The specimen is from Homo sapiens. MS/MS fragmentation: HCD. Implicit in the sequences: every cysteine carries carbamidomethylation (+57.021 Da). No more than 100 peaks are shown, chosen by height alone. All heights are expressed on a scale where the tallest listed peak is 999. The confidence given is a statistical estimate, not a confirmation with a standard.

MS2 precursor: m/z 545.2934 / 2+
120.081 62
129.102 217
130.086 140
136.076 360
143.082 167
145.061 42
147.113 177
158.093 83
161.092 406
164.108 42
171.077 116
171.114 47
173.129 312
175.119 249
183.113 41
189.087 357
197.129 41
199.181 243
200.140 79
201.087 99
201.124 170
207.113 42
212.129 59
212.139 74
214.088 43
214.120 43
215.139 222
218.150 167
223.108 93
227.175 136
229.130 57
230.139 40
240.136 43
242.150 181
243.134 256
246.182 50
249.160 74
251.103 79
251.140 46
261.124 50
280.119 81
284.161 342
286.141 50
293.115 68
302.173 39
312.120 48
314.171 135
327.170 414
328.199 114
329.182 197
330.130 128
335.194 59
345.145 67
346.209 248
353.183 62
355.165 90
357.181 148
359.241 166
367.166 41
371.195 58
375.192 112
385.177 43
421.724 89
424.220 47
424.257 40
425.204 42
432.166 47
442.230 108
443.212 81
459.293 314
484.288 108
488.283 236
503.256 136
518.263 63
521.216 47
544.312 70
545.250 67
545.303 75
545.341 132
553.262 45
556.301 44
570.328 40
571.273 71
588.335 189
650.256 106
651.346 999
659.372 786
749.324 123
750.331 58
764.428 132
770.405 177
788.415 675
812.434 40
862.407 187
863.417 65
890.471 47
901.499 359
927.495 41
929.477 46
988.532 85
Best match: TSLEAELQAK, very strong
Modifications: none | Elemental formula: C46H80N12O18 | Backbone bonds with an ion: 9 of 9 | Taxon: Homo sapiens | Residues the ladder does not order: none
Assignments: 129.102 -> y1-H2O | 130.086 -> y1-NH3 | 147.113 -> y1 | 161.092 -> a2 | 171.077 -> b2-H2O | 189.087 -> b2 | 200.140 -> y2-H2O | 201.124 -> y2-NH3 | 218.150 -> y2 | 284.161 -> b3-H2O | 302.173 -> b3 | 312.120 -> internal EAE-H2O | 314.171 -> internal LEA | 328.199 -> y3-H2O | 329.182 -> y3-NH3 | 330.130 -> internal EAE | 346.209 -> y3 | 353.183 -> internal ELQ-H2O | 371.195 -> internal ELQ | 442.230 -> internal AELQ | 443.212 -> internal LEAE | 459.293 -> y4 | 570.328 -> y5-H2O | 588.335 -> y5 | 659.372 -> y6 | 770.405 -> y7-H2O | 788.415 -> y7 | 901.499 -> y8 | 988.532 -> y9